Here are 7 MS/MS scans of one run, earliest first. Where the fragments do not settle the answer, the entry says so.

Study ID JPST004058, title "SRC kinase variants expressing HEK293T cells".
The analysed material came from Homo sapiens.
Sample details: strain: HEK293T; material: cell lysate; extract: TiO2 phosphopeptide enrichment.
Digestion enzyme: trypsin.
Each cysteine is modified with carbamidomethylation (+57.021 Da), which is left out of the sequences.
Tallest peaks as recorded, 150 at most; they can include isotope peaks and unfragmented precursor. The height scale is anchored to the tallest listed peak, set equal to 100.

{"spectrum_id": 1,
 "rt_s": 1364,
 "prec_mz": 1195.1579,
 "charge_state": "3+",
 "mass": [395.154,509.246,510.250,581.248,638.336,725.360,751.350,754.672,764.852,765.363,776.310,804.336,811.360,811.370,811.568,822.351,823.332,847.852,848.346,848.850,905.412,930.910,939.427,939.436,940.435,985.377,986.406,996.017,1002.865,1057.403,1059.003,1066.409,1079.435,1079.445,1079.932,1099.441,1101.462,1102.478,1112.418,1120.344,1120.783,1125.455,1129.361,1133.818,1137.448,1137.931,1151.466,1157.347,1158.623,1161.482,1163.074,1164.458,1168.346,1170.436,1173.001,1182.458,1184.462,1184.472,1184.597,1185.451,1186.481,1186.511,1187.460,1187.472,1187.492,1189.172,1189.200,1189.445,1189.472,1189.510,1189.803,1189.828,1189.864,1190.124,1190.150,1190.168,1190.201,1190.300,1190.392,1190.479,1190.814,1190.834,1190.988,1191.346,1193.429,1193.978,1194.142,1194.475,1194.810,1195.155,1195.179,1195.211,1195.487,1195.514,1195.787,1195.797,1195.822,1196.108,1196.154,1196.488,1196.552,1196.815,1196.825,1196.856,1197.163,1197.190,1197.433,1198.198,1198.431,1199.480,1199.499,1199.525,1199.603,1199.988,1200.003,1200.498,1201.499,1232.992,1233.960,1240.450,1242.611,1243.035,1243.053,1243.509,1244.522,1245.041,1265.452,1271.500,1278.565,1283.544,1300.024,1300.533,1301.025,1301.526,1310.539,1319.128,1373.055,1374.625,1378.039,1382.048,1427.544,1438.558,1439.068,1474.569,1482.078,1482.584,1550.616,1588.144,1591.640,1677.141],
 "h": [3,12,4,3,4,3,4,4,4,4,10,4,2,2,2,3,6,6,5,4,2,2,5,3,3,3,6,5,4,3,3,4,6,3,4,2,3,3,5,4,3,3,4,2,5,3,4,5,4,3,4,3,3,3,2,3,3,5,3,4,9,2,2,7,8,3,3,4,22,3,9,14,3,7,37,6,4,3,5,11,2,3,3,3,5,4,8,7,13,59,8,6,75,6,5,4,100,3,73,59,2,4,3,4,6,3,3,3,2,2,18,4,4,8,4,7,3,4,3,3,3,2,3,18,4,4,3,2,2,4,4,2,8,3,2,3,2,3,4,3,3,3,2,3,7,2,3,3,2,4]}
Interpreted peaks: 509.25: y_5, 510.25: y_5 isotope, 804.34: y_15 2+, 811.37: y_8, 822.35: b_8, 847.85: y_16 2+, 848.35: y_16 2+ isotope, 848.85: y_16 2+ 2nd isotope, 939.43: y_9, 940.44: y_9 isotope, 986.41: y_18 2+, 1099.44: b_10, 1164.46: y_10-H2O, 1182.46: y_10, 1186.48: b_11, 1189.17: parent-H2O 3+, 1189.47: parent-NH3 3+, 1189.80: parent-NH3 3+ isotope, 1195.16: parent 3+, 1195.49: parent 3+ isotope, 1199.50: y_23 2+, 1283.54: b_12, 1300.02: y_25 2+, 1300.53: y_25 2+ isotope, 1373.06: y_26-NH3 2+, 1438.56: y_27 2+, 1439.07: y_27 2+ isotope, 1482.08: y_28 2+, 1482.58: y_28 2+ isotope, 1550.62: y_14
Ranking:
1) QGGYSQSNYNSPGSGQNYSGPPSSY(ph)QSSQGGYGR (prob. 80%)
2) QGGYSQSNYNSPGSGQNY(ph)SGPPSSYQSSQGGYGR (prob. 10%)
Measured neutral mass: 3582.452 Da

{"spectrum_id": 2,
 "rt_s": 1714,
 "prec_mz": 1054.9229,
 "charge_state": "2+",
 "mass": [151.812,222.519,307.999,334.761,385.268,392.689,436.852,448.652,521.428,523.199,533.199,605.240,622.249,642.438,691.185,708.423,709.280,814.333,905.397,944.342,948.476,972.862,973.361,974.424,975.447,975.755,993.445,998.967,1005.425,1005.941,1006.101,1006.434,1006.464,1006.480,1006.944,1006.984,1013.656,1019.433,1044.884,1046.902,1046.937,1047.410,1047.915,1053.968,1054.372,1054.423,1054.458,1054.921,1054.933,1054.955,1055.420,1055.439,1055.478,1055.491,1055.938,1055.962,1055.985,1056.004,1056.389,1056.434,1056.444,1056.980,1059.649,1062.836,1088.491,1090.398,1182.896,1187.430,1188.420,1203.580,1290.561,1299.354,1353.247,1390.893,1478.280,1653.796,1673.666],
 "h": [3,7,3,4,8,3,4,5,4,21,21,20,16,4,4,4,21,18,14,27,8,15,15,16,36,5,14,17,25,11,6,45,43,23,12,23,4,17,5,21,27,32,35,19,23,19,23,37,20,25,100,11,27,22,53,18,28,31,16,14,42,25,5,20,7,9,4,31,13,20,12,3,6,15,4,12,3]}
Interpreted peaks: 533.20: b_5-H2O, 622.25: b_6, 709.28: b_7, 814.33: y_15-H2O 2+, 905.40: b_9-H2O, 1005.94: parent-H3PO4 2+, 1019.43: y_9, 1054.92: parent 2+, 1090.40: b_10
Ranking:
1) DYNASASTIS(ph)PPSSMEEDK (prob. 35%)
2) DYNASAST(ph)ISPPSSMEEDK (prob. 20%)
Measured neutral mass: 2107.831 Da

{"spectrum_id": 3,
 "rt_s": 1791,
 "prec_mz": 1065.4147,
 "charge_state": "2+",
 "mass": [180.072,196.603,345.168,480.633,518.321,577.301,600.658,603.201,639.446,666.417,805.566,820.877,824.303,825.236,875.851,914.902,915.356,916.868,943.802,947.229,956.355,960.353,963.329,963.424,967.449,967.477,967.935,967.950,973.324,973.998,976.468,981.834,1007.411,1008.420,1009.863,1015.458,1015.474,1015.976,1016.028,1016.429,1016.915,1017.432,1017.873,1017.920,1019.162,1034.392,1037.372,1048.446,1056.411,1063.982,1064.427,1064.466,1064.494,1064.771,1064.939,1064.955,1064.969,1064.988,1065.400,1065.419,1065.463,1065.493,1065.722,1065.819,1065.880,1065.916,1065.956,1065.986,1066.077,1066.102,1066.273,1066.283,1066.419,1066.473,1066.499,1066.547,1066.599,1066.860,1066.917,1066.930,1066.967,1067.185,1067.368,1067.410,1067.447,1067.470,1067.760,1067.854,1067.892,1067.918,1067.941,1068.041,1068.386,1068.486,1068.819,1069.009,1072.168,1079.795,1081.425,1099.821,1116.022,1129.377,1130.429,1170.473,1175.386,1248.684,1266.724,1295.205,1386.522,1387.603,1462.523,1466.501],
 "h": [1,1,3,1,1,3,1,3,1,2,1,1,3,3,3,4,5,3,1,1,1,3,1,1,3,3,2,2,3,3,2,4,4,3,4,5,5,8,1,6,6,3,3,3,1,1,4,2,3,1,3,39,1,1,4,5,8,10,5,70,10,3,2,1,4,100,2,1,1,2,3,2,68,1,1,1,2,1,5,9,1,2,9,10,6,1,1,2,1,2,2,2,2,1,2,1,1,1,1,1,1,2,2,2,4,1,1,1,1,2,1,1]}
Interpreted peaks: 577.30: y_5, 967.45: y_9, 1016.43: parent-H3PO4 2+, 1056.41: parent-H2O 2+, 1065.42: parent 2+, 1466.50: b_11
Ranking:
1) Y(ph)SEPRPWS(ph)STDSDSSLR (prob. 15%)
2) Y(ph)S(ph)EPRPWSSTDSDSSLR (prob. 10%)
3) YS(ph)EPRPWS(ph)STDSDSSLR (prob. 10%)
4) Y(ph)SEPRPWSSTDS(ph)DSSLR (prob. 5%)
Measured neutral mass: 2128.815 Da

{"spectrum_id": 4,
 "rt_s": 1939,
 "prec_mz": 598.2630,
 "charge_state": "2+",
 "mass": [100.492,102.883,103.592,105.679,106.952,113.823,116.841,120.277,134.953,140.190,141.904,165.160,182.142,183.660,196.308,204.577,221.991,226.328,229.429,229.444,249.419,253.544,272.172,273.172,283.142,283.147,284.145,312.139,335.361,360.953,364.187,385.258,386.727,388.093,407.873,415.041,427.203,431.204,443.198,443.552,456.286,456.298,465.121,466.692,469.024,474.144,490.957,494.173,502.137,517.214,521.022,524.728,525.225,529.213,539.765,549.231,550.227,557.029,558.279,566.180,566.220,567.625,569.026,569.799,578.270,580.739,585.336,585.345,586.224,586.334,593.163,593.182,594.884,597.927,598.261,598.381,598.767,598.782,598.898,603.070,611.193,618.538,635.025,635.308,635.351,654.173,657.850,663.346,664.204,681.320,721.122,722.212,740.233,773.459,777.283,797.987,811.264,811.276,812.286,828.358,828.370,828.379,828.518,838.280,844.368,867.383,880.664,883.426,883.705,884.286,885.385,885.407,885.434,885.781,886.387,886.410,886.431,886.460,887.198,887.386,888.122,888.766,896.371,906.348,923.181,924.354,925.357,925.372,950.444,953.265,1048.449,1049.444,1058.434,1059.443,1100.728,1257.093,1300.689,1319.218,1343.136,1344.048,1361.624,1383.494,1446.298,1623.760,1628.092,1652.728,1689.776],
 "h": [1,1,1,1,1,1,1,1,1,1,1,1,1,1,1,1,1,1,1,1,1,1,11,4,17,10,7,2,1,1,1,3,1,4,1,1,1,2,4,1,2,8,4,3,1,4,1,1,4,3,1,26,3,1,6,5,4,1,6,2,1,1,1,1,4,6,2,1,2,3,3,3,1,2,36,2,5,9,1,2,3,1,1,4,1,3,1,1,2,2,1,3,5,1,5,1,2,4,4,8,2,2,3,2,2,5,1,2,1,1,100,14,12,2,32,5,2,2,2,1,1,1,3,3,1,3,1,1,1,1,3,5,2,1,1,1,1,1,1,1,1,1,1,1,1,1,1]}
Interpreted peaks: 272.17: y_2, 273.17: y_2 isotope, 283.14: a_2, 284.15: a_2 isotope, 385.26: y_3, 443.20: y_7 2+, 456.30: y_4, 524.73: y_8 2+, 525.23: y_8 2+ isotope, 585.34: y_5, 593.16: int(YGY(ph)E), 593.18: b_4-H2O, 598.26: parent 2+, 598.77: parent 2+ isotope, 611.19: b_4, 740.23: b_5, 811.26: b_6, 828.37: y_6, 867.38: y_7-H2O, 885.39: y_7, 906.35: b_7-H2O, 924.35: b_7, 925.36: b_7 isotope, 1048.45: y_8
Ranking:
1) FYGY(ph)EALPR (prob. 99%)
Mods: phosphorylation on Y4 | Elemental formula: C54H75N12O17P | Intensity explained: 48% | Measured neutral mass: 1194.511 Da

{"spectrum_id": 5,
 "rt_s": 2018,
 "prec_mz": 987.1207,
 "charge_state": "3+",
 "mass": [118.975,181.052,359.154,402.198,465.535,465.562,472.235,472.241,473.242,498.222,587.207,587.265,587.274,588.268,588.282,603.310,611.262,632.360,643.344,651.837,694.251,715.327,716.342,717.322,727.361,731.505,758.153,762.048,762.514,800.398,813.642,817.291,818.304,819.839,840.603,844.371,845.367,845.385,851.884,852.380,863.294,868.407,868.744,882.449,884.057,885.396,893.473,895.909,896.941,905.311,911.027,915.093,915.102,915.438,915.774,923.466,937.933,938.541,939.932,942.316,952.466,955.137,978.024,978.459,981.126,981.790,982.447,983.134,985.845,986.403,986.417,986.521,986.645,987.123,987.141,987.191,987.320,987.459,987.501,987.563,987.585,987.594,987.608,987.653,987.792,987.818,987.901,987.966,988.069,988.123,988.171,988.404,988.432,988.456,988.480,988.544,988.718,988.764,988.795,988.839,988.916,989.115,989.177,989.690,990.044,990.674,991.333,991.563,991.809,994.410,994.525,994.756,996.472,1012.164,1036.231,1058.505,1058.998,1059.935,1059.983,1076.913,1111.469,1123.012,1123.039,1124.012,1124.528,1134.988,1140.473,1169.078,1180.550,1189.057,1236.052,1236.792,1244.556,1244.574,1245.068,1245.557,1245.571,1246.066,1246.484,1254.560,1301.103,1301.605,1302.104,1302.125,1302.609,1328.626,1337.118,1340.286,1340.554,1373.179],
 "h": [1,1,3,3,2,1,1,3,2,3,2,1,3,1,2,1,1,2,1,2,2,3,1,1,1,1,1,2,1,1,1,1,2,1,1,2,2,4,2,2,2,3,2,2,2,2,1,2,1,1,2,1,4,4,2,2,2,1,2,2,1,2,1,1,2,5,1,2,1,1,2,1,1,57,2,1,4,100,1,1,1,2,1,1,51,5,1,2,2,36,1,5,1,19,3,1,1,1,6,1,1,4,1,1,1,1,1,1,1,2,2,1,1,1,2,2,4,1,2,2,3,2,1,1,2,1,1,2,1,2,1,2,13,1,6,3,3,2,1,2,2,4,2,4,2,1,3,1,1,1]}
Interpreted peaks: 359.15: b_4, 472.24: b_5, 587.27: b_6, 715.33: b_7, 844.37: b_8, 845.37: b_8 isotope, 851.88: y_14 2+, 852.38: y_14 2+ isotope, 915.09: y_24 3+, 937.93: y_16 2+, 981.13: parent-H2O 3+, 987.12: parent 3+, 1058.51: y_18 2+, 1059.00: y_18 2+ isotope, 1123.01: y_19 2+, 1236.05: y_21-NH3 2+, 1244.56: y_21 2+, 1245.07: y_21 2+ isotope, 1245.57: y_21 2+ 2nd isotope, 1246.07: y_21 2+ 3rd isotope, 1254.56: b_22 2+, 1301.10: y_22 2+, 1301.61: y_22 2+ isotope, 1302.10: y_22 2+ 2nd isotope, 1302.61: y_22 2+ 3rd isotope, 1328.63: b_13
Ranking:
1) SEAALDQEQITAAY(ph)SVEHNQLEAHPK (prob. 90%)
Mods: phosphorylation on Y14 | Elemental formula: C123H192N35O48P | Intensity explained: 23% | Measured neutral mass: 2958.340 Da

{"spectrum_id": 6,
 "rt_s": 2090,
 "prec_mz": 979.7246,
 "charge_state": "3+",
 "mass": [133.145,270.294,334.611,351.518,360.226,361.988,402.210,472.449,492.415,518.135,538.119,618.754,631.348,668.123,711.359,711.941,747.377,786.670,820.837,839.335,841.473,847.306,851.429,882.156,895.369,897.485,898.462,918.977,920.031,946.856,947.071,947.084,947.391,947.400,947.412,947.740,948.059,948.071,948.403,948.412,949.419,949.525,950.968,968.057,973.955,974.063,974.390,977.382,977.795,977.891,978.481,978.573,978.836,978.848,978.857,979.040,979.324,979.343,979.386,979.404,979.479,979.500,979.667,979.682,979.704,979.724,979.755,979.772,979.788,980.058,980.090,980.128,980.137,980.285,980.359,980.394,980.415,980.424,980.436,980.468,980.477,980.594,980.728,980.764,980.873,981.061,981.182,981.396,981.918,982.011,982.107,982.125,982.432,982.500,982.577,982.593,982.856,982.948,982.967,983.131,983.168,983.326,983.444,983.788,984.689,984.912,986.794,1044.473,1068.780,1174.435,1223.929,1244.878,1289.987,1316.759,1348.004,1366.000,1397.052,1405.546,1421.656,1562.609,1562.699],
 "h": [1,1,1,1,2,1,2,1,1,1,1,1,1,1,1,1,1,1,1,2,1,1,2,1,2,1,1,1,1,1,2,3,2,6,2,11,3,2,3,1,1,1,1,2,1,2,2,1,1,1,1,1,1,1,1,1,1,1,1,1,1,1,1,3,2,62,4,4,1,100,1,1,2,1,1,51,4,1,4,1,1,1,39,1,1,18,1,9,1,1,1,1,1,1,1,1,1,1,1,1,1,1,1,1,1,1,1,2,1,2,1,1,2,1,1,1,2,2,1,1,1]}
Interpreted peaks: 360.23: y_3, 631.35: y_5, 839.34: y_13 2+, 947.07: parent-H3PO4 3+, 947.40: parent-H3PO4 3+ isotope, 947.74: parent-H3PO4 3+ 2nd isotope, 948.07: parent-H3PO4 3+ 3rd isotope, 974.06: parent-NH3 3+, 974.39: parent-NH3 3+ isotope, 1223.93: y_19 2+, 1289.99: b_21-H3PO4 2+, 1348.00: y_21 2+
Ranking:
1) KNTFTAWS(ph)DEESDY(ph)EIDDRDVNK (prob. 25%)
2) KNTFT(ph)AWSDEESDY(ph)EIDDRDVNK (prob. 20%)
3) KNTFTAWSDEES(ph)DY(ph)EIDDRDVNK (prob. 5%)
Measured neutral mass: 2936.152 Da

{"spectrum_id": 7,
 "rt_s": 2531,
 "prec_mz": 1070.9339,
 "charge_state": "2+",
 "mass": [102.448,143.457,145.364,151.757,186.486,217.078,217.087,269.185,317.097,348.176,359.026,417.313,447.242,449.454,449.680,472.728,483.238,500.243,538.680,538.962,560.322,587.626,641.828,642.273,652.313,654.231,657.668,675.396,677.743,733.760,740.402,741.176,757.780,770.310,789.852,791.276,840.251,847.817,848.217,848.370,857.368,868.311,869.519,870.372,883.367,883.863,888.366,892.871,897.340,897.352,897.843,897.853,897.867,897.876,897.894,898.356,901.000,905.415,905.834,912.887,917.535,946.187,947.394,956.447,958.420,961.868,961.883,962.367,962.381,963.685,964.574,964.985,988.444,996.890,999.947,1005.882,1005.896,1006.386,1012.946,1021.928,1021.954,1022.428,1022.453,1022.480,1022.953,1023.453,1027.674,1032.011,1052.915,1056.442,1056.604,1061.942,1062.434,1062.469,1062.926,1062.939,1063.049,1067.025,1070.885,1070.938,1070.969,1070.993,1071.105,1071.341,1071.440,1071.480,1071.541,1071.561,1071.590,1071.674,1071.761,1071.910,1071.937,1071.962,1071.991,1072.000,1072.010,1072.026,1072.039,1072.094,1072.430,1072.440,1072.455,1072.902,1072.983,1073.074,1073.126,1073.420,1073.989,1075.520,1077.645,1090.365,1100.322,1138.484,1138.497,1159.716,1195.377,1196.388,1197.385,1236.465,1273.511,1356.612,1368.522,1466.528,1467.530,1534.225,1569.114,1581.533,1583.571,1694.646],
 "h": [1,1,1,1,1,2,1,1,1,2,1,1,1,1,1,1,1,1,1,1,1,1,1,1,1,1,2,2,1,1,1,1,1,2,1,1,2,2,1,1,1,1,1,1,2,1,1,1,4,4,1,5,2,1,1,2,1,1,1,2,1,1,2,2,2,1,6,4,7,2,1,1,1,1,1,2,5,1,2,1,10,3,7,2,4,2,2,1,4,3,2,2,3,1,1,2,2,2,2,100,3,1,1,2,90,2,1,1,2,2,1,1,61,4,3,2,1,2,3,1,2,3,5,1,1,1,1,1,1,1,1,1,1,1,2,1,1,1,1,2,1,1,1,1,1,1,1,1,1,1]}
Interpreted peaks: 348.18: y_3, 447.24: y_4, 560.32: y_5, 733.76: b_11 2+, 791.28: b_12 2+, 847.82: b_13 2+, 848.37: b_14-H3PO4 2+, 897.35: b_14 2+, 897.85: b_14 2+ isotope, 905.42: y_8, 912.89: b_15-H3PO4 2+, 961.87: b_15 2+, 988.44: y_9-H2O, 996.89: b_16-NH3 2+, 1021.95: parent-H3PO4 2+, 1022.45: parent-H3PO4 2+ isotope, 1022.95: parent-H3PO4 2+ 2nd isotope, 1023.45: parent-H3PO4 2+ 3rd isotope, 1061.94: parent-H2O 2+, 1062.43: parent-NH3 2+, 1062.93: parent-NH3 2+ isotope, 1062.94: parent-NH3 2+ isotope, 1070.94: parent 2+, 1138.48: b_9-H3PO4, 1236.47: b_9, 1368.52: b_11-H3PO4, 1466.53: b_11, 1467.53: b_11 isotope, 1581.53: b_12, 1694.65: b_13
Ranking:
1) S(ph)KHEEEEWTDDDLVESL (prob. 50%)
2) SKHEEEEWT(ph)DDDLVESL (prob. 40%)
Measured neutral mass: 2139.853 Da